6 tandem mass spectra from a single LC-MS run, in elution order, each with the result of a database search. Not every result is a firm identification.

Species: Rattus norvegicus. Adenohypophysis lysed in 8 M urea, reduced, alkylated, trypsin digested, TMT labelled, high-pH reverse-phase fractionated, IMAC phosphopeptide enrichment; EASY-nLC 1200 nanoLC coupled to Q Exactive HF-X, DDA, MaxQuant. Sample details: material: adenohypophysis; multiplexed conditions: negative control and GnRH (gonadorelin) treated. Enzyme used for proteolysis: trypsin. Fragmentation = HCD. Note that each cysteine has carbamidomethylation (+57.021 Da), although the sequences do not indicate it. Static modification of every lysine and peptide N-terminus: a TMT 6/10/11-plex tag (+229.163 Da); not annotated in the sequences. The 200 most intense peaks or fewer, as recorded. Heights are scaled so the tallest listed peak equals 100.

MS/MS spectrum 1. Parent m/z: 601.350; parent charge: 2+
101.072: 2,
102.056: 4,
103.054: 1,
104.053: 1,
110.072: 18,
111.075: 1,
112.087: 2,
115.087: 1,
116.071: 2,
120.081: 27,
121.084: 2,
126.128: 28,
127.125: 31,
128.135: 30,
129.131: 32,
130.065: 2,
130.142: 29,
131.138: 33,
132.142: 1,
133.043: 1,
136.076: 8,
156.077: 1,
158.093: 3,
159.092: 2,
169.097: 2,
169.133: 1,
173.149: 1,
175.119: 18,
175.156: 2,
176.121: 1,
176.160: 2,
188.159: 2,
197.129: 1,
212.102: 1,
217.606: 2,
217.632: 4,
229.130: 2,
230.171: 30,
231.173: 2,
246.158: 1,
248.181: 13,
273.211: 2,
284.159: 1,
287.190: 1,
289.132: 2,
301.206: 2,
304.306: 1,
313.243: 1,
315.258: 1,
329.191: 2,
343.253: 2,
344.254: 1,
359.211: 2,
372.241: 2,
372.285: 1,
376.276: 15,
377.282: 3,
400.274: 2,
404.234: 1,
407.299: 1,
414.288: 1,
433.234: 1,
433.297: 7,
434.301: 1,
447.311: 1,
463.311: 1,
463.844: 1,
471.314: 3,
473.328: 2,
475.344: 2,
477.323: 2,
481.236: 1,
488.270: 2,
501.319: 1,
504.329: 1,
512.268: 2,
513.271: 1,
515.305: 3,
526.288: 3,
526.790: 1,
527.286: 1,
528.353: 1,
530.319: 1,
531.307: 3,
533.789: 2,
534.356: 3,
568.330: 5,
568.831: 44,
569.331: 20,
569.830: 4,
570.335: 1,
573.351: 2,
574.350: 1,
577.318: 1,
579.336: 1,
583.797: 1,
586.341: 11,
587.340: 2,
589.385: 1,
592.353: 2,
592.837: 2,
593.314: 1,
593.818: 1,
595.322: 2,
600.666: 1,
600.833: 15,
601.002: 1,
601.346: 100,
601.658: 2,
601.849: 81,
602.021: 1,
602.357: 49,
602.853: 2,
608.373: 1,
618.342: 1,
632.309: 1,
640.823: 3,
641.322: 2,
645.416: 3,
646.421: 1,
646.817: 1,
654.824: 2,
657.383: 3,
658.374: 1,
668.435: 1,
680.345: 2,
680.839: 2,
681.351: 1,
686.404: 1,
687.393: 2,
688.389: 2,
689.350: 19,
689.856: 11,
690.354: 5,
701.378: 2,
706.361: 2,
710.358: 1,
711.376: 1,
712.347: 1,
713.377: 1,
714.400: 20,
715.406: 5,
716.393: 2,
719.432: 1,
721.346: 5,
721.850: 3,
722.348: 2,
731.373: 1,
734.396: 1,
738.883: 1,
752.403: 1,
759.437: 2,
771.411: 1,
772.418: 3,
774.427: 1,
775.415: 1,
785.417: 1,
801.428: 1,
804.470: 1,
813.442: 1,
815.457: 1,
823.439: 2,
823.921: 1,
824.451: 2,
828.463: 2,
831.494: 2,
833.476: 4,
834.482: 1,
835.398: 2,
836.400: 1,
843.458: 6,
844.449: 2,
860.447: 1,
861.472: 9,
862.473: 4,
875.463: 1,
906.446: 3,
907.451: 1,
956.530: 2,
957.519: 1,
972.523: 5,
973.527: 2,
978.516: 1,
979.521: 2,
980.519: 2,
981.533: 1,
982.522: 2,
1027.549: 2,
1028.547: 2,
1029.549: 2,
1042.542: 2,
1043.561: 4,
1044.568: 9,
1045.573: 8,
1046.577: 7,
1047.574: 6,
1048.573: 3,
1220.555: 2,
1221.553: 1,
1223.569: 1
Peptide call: PTSWAAIAR
Confidence: 90%
Elemental formula: C52[13C]4H89N14[15N]O14
Calculated mass: 1200.6818 Da
Share of listed intensity explained: 44%
Bonds covered: 7 of 8
Measured neutral mass: 1200.685 Da
Order taken from the database: P1-T2
Fragment ions: 112.087 [immonium R-NH3], 126.128 [reporter ion], 127.125 [reporter ion], 128.135 [reporter ion], 129.131 [reporter ion], 130.142 [reporter ion], 131.138 [reporter ion], 132.142 [reporter ion isotope], 158.093 [y1-NH3+], 159.092 [immonium W], 175.119 [y1+], 176.121 [y1+ isotope], 229.130 [y2-NH3+], 230.171 [intact tag], 231.173 [intact tag isotope], 246.158 [y2+], 400.274 [a2+], 501.319 [y5+], 515.305 [b3+], 592.837 [precursor-NH3++], 601.346 [precursor++], 601.849 [precursor++ isotope], 687.393 [y6+], 701.378 [b4+], 772.418 [b5+], 774.427 [y7+], 815.457 [a6+], 843.458 [b6+], 956.530 [b7+]

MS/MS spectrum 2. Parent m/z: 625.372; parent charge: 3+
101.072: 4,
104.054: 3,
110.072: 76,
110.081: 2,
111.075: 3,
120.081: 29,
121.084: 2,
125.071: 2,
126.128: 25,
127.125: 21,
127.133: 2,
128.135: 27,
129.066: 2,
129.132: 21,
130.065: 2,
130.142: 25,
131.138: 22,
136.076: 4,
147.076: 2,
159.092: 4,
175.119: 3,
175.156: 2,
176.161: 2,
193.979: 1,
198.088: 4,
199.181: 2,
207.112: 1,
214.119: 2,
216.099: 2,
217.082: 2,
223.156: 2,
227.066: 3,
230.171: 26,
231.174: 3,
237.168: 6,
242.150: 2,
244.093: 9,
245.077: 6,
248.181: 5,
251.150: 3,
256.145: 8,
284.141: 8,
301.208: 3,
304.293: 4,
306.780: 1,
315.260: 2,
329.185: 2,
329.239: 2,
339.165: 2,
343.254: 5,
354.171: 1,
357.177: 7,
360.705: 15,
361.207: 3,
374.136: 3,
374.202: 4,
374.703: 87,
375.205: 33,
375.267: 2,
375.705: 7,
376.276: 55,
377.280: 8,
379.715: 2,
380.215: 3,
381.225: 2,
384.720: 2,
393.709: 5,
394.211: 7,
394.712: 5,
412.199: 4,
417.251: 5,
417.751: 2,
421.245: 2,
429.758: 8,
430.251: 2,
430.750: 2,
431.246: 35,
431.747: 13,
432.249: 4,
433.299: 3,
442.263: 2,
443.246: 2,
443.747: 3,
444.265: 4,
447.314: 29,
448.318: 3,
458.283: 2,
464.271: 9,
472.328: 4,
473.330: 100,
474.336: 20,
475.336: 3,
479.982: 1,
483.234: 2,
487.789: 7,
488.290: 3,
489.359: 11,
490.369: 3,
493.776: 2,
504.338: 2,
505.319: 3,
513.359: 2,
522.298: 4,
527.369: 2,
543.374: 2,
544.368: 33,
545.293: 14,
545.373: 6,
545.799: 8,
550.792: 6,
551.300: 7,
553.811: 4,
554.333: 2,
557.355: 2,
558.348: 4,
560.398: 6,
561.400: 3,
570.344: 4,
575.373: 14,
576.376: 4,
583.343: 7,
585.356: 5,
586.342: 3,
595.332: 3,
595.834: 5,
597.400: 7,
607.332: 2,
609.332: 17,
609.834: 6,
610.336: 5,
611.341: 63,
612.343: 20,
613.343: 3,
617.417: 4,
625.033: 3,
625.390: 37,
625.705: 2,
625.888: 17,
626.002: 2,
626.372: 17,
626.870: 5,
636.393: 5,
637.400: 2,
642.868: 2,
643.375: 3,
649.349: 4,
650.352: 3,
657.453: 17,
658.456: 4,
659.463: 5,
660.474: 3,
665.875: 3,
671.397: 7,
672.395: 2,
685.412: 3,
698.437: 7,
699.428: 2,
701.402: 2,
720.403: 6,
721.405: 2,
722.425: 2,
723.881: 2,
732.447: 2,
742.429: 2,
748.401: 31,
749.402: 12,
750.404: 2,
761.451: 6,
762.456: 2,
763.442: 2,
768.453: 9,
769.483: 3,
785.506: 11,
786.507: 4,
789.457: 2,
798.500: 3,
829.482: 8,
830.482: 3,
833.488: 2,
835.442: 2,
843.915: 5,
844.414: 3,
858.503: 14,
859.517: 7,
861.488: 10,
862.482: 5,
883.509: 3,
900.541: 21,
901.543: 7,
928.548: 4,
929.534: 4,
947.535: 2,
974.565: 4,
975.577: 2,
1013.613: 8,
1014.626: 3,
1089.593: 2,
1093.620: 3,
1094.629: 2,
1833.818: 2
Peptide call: AYFHLLN(deam)QIAPK
Confidence: 99%
Elemental formula: C84[13C]8H142N18[15N]2O21
Calculated mass: 1873.0868 Da
Share of listed intensity explained: 64%
Bonds covered: 11 of 11
Measured neutral mass: 1873.094 Da
Order taken from the database: none
Fragment ions: 101.072 [immonium Q], 110.072 [immonium H], 111.075 [immonium H isotope], 120.081 [immonium F], 121.084 [immonium F isotope], 126.128 [reporter ion], 127.125 [reporter ion], 127.133 [reporter ion], 128.135 [reporter ion], 129.132 [reporter ion], 130.142 [reporter ion], 131.138 [reporter ion], 136.076 [immonium Y], 216.099 [internal N(deam)Q-CO], 223.156 [internal HL-CO], 230.171 [intact tag], 231.174 [intact tag isotope], 237.168 [y2++], 242.150 [internal QI], 244.093 [internal N(deam)Q], 251.150 [internal HL], 301.208 [b1+], 357.177 [internal LN(deam)Q], 374.703 [b4++], 375.205 [b4++ isotope], 375.705 [b4++ 2nd isotope], 376.276 [y1+], 377.280 [y1+ isotope], 431.246 [b5++], 431.747 [b5++ isotope], 432.249 [b5++ 2nd isotope], 442.263 [y6-NH3++], 464.271 [b2+], 473.330 [y2+], 474.336 [y2+ isotope], 475.336 [y2+ 2nd isotope], 487.789 [b6++], 488.290 [b6++ isotope], 544.368 [y3+], 545.373 [y3+ isotope], 583.343 [a3+], 609.332 [b8++], 609.834 [b8++ isotope], 610.336 [b8++ 2nd isotope], 611.341 [b3+], 612.343 [b3+ isotope], 613.343 [b3+ 2nd isotope], 657.453 [y4+], 658.456 [y4+ isotope], 665.875 [b9++], 701.402 [b10++], 720.403 [a4+], 721.405 [a4+ isotope], 748.401 [b4+], 749.402 [b4+ isotope], 750.404 [b4+ 2nd isotope], 785.506 [y5+], 786.507 [y5+ isotope], 833.488 [a5+], 861.488 [b5+], 883.509 [y6-NH3+], 900.541 [y6+], 901.543 [y6+ isotope], 974.565 [b6+], 975.577 [b6+ isotope], 1013.613 [y7+], 1089.593 [b7+]

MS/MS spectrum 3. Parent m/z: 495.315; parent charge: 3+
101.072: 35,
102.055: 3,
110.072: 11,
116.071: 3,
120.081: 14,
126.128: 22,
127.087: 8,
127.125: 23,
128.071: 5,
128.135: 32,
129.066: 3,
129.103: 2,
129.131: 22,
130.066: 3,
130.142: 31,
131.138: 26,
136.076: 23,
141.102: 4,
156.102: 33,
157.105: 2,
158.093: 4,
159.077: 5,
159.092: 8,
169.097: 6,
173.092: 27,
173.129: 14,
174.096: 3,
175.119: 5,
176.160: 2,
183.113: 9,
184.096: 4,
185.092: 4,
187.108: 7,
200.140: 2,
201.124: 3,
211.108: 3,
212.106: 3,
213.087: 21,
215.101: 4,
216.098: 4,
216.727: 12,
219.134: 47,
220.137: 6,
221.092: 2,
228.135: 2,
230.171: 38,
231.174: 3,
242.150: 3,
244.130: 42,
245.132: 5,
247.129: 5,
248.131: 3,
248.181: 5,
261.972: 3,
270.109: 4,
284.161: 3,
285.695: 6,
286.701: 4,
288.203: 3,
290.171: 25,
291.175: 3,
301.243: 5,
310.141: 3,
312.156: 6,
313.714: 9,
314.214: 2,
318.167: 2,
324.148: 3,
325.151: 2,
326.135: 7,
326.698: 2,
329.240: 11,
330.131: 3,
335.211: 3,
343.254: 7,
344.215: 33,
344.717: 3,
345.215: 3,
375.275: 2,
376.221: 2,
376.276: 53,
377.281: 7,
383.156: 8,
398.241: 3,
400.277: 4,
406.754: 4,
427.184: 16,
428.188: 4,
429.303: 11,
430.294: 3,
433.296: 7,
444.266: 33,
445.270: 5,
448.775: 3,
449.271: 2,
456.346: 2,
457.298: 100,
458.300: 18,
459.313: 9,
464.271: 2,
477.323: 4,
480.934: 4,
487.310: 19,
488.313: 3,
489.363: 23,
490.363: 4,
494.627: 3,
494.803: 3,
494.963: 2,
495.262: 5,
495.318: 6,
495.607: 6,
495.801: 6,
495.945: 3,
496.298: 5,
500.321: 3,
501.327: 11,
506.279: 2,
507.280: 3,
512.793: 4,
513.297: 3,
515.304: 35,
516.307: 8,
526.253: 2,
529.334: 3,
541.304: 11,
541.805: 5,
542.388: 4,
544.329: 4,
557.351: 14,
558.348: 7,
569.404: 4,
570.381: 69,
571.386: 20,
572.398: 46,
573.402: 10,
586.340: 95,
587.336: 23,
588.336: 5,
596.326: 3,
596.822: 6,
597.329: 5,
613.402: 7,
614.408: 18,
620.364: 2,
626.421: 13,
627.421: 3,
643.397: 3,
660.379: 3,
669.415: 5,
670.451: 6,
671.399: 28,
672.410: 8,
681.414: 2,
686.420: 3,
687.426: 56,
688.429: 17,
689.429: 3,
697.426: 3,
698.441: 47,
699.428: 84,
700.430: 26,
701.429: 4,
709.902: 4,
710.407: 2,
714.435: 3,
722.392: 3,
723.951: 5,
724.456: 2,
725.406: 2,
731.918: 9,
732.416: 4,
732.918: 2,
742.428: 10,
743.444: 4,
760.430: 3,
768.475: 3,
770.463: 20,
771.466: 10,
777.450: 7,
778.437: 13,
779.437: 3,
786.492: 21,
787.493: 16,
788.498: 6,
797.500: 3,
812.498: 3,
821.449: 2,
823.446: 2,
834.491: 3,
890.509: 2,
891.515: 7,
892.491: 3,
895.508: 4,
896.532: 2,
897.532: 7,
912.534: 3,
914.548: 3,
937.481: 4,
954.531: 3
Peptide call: NLLQVDLT(-h2o)K
Confidence: 75%
Other possibilities: something else, probability 25%
Measured neutral mass: 1482.923 Da
Fragment ions: 101.072 [immonium Q], 126.128 [reporter ion], 127.125 [reporter ion], 128.135 [reporter ion], 129.131 [reporter ion], 130.142 [reporter ion], 131.138 [reporter ion], 230.171 [intact tag], 231.174 [intact tag isotope], 286.701 [y3++], 312.156 [internal DLT(-h2o)], 335.211 [y4-H2O++], 344.215 [b1+], 345.215 [b1+ isotope], 376.276 [y1+], 377.281 [y1+ isotope], 429.303 [a2+], 448.775 [y6-H2O++], 449.271 [y6-NH3++], 457.298 [b2+], 458.300 [b2+ isotope], 459.313 [y2+], 542.388 [a3+], 570.381 [b3+], 571.386 [b3+ isotope], 572.398 [y3+], 573.402 [y3+ isotope], 669.415 [y4-H2O+], 681.414 [b4-NH3+], 687.426 [y4+], 688.429 [y4+ isotope], 689.429 [y4+ 2nd isotope], 698.441 [b4+], 768.475 [y5-H2O+], 786.492 [y5+], 787.493 [y5+ isotope], 788.498 [y5+ 2nd isotope], 895.508 [b6-NH3+], 897.532 [y6-NH3+], 912.534 [b6+], 914.548 [y6+]

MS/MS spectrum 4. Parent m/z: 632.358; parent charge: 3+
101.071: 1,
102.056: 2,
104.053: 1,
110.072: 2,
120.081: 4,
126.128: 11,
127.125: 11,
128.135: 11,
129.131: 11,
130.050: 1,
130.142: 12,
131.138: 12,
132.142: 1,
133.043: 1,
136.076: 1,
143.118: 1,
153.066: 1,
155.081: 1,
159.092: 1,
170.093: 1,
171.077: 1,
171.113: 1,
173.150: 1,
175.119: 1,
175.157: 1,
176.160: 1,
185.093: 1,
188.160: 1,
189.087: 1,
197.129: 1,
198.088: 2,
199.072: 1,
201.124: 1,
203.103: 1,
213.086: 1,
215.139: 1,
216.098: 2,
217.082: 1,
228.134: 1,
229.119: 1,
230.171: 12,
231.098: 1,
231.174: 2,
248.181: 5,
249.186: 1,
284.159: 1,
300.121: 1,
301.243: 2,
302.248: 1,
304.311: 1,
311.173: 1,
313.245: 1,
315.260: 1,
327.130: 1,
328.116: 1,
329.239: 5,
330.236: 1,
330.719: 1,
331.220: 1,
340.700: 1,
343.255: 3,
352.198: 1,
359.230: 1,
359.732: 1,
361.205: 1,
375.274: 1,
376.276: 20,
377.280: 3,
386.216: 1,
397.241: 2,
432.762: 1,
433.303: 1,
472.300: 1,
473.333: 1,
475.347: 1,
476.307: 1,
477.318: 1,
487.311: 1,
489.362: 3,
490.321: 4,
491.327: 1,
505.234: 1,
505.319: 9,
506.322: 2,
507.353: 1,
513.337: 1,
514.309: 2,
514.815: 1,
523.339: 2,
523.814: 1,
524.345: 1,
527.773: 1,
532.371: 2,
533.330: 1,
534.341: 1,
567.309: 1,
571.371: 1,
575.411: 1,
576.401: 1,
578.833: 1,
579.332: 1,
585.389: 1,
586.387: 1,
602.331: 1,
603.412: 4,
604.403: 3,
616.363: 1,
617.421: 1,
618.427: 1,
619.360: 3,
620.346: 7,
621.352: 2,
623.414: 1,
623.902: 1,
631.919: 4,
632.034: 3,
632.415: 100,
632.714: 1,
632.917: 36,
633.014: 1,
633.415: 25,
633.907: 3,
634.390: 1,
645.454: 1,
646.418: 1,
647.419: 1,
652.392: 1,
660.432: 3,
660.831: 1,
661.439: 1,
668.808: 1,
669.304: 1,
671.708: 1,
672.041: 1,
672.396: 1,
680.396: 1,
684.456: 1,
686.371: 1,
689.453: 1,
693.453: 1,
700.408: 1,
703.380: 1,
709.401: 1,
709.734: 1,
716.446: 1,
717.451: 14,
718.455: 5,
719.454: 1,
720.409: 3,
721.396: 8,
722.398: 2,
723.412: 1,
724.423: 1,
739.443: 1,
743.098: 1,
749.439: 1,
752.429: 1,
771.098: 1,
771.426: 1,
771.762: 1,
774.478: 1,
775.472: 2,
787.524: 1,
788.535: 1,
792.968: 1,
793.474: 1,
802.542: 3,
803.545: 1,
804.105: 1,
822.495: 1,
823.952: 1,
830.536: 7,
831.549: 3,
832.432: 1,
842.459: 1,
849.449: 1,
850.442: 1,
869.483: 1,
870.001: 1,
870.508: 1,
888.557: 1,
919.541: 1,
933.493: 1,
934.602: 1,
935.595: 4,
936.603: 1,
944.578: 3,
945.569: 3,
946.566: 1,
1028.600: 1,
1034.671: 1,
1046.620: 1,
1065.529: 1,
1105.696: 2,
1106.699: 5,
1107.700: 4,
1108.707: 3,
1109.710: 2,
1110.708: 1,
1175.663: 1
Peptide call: LFIGGLNTETN(deam)EK
Confidence: 80%
Other possibilities: LFIGGLN(deam)TETNEK, probability 15%
Same sequence; the site is what is uncertain.
Measured neutral mass: 1894.052 Da
Fragment ions for the leading candidate: 102.056 [immonium E], 120.081 [immonium F], 126.128 [reporter ion], 127.125 [reporter ion], 128.135 [reporter ion], 129.131 [reporter ion], 130.142 [reporter ion], 131.138 [reporter ion], 132.142 [reporter ion isotope], 143.118 [internal IG-CO], 171.113 [internal IG], 189.087 [internal TN(deam)-CO], 198.088 [internal NT-H2O], 199.072 [internal TN(deam)-H2O], 203.103 [internal TE-CO], 213.086 [internal TE-H2O], 216.098 [internal NT], 217.082 [internal TN(deam)], 228.134 [internal LN], 230.171 [intact tag], 231.098 [internal TE], 231.174 [intact tag isotope], 315.260 [a1+], 343.255 [b1+], 352.198 [y4-H2O++], 361.205 [y4++], 376.276 [y1+], 377.280 [y1+ isotope], 487.311 [y2-H2O+], 490.321 [b2+], 491.327 [b2+ isotope], 505.319 [y2+], 506.322 [y2+ isotope], 575.411 [a3+], 602.331 [y3-H2O+], 603.412 [b3+], 620.346 [y3+], 621.352 [y3+ isotope], 660.432 [b4+], 661.439 [b4+ isotope], 689.453 [a5+], 703.380 [y11++], 717.451 [b5+], 718.455 [b5+ isotope], 719.454 [b5+ 2nd isotope], 721.396 [y4+], 722.398 [y4+ isotope], 802.542 [a6+], 803.545 [a6+ isotope], 830.536 [b6+], 832.432 [y5-H2O+], 850.442 [y5+], 944.578 [b7+], 1028.600 [b8-NH3+], 1065.529 [y7+]

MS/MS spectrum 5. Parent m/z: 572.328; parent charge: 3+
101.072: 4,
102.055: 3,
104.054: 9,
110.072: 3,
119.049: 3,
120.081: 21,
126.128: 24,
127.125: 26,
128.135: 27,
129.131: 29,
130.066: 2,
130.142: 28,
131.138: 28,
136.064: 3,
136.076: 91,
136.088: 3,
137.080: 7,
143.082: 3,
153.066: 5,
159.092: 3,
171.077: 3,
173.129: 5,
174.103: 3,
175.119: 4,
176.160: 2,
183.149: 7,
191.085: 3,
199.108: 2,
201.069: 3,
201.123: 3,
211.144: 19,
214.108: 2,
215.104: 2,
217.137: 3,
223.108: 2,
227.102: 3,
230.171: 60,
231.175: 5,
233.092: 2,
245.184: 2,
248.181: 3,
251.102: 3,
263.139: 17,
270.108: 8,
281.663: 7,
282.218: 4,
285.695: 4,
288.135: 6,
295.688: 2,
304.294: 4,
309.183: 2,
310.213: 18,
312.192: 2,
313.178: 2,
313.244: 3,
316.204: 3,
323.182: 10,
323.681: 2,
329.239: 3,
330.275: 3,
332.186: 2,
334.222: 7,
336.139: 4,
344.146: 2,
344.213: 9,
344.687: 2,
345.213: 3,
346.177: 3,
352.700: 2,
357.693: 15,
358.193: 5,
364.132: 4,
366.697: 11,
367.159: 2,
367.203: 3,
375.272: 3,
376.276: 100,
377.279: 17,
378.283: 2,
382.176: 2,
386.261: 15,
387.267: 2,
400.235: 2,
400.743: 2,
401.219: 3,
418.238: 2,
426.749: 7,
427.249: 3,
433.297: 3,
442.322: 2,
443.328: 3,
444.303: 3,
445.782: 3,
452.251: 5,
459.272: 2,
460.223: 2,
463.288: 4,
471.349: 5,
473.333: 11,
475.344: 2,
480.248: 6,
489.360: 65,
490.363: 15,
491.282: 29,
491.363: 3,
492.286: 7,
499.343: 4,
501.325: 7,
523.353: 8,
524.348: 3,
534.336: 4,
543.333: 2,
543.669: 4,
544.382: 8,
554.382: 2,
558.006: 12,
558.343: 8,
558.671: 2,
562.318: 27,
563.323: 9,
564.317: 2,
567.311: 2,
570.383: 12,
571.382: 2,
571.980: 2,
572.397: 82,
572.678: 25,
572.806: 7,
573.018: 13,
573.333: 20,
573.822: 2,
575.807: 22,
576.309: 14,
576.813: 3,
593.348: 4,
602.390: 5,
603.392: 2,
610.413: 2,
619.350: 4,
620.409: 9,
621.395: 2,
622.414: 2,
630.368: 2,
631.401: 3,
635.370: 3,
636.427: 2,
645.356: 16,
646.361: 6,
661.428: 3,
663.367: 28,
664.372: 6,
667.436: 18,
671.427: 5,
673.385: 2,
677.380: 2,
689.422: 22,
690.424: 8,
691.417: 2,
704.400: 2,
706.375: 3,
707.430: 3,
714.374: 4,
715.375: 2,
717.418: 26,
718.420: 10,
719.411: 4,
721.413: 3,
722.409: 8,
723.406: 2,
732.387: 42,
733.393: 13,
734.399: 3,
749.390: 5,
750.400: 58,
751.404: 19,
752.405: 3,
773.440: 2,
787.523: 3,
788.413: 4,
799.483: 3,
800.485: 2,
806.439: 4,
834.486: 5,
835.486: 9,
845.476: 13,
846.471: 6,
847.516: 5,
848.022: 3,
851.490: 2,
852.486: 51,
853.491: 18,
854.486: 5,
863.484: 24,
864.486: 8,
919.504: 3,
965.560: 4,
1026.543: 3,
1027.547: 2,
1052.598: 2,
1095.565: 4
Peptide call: NFATSLYS(-h2o)MIK
Confidence: 85%
Other possibilities: something else, probability 15%
Elemental formula: C74[13C]8H129N15[15N]2O20S
Calculated mass: 1713.9530 Da
Share of listed intensity explained: 58%
Bonds covered: 10 of 10
Measured neutral mass: 1713.962 Da
Order taken from the database: none
Fragment ions: 104.054 [immonium M], 120.081 [immonium F], 126.128 [reporter ion], 127.125 [reporter ion], 128.135 [reporter ion], 129.131 [reporter ion], 130.142 [reporter ion], 131.138 [reporter ion], 136.076 [immonium Y], 137.080 [immonium Y isotope], 173.129 [internal SL-CO], 201.069 [internal S(-h2o)M], 201.123 [internal SL], 230.171 [intact tag], 231.175 [intact tag isotope], 233.092 [internal YS(-h2o)], 245.184 [y2++], 344.213 [b1+], 345.213 [b1+ isotope], 346.177 [internal LYS(-h2o)], 364.132 [internal YS(-h2o)M], 376.276 [y1+], 377.279 [y1+ isotope], 378.283 [y1+ 2nd isotope], 418.238 [y5-NH3++], 426.749 [y5++], 427.249 [y5++ isotope], 463.288 [a2+], 471.349 [y2-H2O+], 489.360 [y2+], 490.363 [y2+ isotope], 491.282 [b2+], 491.363 [y2+ 2nd isotope], 492.286 [b2+ isotope], 562.318 [b3+], 563.323 [b3+ isotope], 602.390 [y3-H2O+], 603.392 [y3-H2O+ isotope], 635.370 [a4+], 645.356 [b4-H2O+], 646.361 [b4-H2O+ isotope], 663.367 [b4+], 664.372 [b4+ isotope], 677.380 [y10-H2O++], 689.422 [y4+], 690.424 [y4+ isotope], 722.409 [a5+], 723.406 [a5+ isotope], 732.387 [b5-H2O+], 733.393 [b5-H2O+ isotope], 734.399 [b5-H2O+ 2nd isotope], 750.400 [b5+], 751.404 [b5+ isotope], 752.405 [b5+ 2nd isotope], 835.486 [a6+], 845.476 [b6-H2O+], 852.486 [y5+], 853.491 [y5+ isotope], 863.484 [b6+], 864.486 [b6+ isotope], 1026.543 [b7+], 1027.547 [b7+ isotope], 1052.598 [y7+], 1095.565 [b8+]

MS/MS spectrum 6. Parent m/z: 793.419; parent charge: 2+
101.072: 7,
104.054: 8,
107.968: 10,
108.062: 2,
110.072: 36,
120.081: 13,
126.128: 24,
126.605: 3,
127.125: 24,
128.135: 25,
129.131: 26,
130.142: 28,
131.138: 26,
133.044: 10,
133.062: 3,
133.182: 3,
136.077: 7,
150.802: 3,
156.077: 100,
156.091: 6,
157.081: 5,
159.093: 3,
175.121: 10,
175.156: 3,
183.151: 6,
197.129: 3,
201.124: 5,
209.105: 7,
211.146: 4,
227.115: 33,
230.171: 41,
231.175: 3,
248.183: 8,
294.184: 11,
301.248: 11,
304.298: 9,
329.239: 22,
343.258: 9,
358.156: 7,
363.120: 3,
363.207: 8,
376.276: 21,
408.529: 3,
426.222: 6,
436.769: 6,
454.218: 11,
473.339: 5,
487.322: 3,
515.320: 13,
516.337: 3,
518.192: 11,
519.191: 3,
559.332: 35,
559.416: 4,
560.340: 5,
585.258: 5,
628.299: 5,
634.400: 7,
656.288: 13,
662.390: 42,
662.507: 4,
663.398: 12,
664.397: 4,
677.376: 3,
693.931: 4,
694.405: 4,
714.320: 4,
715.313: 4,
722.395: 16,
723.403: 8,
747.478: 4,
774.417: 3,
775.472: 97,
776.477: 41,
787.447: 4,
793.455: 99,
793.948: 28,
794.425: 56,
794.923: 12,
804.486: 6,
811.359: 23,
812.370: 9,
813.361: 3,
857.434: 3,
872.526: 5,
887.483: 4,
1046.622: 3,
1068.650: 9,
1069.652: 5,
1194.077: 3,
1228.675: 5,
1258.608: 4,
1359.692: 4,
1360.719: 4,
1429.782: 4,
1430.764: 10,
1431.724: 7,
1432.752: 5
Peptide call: VWFLPPVCMAH
Confidence: 99%
Elemental formula: C73[13C]4H113N16[15N]O15S2
Calculated mass: 1584.8148 Da
Share of listed intensity explained: 61%
Bonds covered: 9 of 10
Measured neutral mass: 1584.823 Da
Order taken from the database: P6-V7
Fragment ions: 104.054 [immonium M], 110.072 [immonium H], 120.081 [immonium F], 126.128 [reporter ion], 127.125 [reporter ion], 128.135 [reporter ion], 129.131 [reporter ion], 130.142 [reporter ion], 131.138 [reporter ion], 133.044 [immonium C(cam)], 156.077 [y1+], 157.081 [y1+ isotope], 159.093 [immonium W], 183.151 [internal LP-CO], 197.129 [internal PV], 209.105 [y2-H2O+], 211.146 [internal LP], 227.115 [y2+], 230.171 [intact tag], 231.175 [intact tag isotope], 294.184 [internal PPV], 301.248 [a1+], 329.239 [b1+], 358.156 [y3+], 363.120 [internal CMA], 487.322 [a2+], 515.320 [b2+], 518.192 [y4+], 519.191 [y4+ isotope], 585.258 [internal PPVCM], 634.400 [a3+], 656.288 [internal PPVCMA], 662.390 [b3+], 663.398 [b3+ isotope], 664.397 [b3+ 2nd isotope], 747.478 [a4+], 775.472 [b4+], 776.477 [b4+ isotope], 811.359 [y7+], 872.526 [b5+], 1068.650 [b7+], 1069.652 [b7+ isotope], 1228.675 [b8+], 1430.764 [b10+]